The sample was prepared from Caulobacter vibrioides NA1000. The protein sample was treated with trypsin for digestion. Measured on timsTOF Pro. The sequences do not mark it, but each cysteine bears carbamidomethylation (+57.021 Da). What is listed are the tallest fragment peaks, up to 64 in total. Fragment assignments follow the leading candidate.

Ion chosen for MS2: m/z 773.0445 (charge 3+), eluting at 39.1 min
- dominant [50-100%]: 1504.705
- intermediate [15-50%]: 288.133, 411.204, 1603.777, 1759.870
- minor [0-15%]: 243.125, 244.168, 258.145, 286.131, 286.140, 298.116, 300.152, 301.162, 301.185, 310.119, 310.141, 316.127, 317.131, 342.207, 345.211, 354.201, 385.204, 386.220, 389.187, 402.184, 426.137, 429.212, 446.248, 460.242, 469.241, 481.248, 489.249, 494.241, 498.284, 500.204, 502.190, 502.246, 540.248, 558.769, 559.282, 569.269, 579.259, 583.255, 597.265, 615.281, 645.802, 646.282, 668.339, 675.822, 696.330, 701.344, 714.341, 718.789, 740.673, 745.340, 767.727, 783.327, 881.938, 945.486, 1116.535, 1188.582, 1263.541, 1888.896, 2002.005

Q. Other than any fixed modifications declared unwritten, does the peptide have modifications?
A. No, nothing to report.

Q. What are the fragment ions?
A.
y2: 244.17
y3: 345.21
y4: 460.24
y10: 1116.54
y10(2+): 558.77
y12(2+): 675.82
y14: 1504.71
y15: 1603.78
y17: 1759.87
y18: 1888.90
y19: 2002.01
b2: 316.13
b3: 429.21
b5: 615.28
b6: 714.34
b2-18: 298.12
b3-18: 411.20
b4-18: 540.25
b5-18: 597.27
b6-18: 696.33
a2: 288.13
internal-EGV: 286.14

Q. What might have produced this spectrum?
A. EWLEGVVPGYAGAEHYVDTPK (high)

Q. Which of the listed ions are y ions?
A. y2, y3, y4, y10, y12, y14, y15, y17, y18 and y19.

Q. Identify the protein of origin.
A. ThiJ/PfpI family (CCNA_02264, A0A0H3C9E3), residues 124 to 144.

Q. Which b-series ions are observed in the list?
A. b2, b3, b5 and b6.